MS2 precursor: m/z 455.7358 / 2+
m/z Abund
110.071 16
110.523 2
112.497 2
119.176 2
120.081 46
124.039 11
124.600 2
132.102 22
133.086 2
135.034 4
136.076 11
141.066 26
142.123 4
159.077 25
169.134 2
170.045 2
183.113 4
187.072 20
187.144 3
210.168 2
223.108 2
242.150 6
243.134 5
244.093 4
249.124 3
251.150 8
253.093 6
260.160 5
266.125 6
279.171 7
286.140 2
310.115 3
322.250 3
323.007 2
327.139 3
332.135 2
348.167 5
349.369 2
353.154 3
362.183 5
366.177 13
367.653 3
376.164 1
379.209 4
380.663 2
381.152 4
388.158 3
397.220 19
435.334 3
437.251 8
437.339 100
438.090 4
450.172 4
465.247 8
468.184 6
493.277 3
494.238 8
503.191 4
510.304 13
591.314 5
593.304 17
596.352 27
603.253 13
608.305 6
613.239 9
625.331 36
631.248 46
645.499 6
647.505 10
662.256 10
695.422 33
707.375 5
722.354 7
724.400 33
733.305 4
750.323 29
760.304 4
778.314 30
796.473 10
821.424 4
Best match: GEVDLHQL
Match probability: 0.99
Chemical formula: C39H63N11O14; Mass error: +1.6 ppm; Backbone bonds with an ion: 6 of 7; Protein's organism: Homo sapiens; Precursor neutral mass: 909.457 Da
Labelled peaks: 625.331 = y5 | 724.400 = y6 | 159.077 = a2 | 132.102 = y1 | 187.072 = b2 | 397.220 = y3 | 110.071 = immonium H | 510.304 = y4 | 366.177 = int. DLH | 465.247 = int. VDLH | 494.238 = int. DLHQ | 242.150 = y2-H2O | 608.305 = y5-NH3 | 243.134 = y2-NH3 | 707.375 = y6-NH3 | 260.160 = y2 | 379.209 = y3-H2O | 493.277 = y4-NH3 | 286.140 = b3

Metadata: The analysed material came from Homo sapiens. Sample conditions: material: primary tumor tissue (large intestine); clinical group: colorectal adenocarcinoma; extract: HLA class I peptides (W6/32 immunoprecipitation). Enzyme: none (no digestion step). Tandem mass spectra were obtained on Orbitrap Ascend.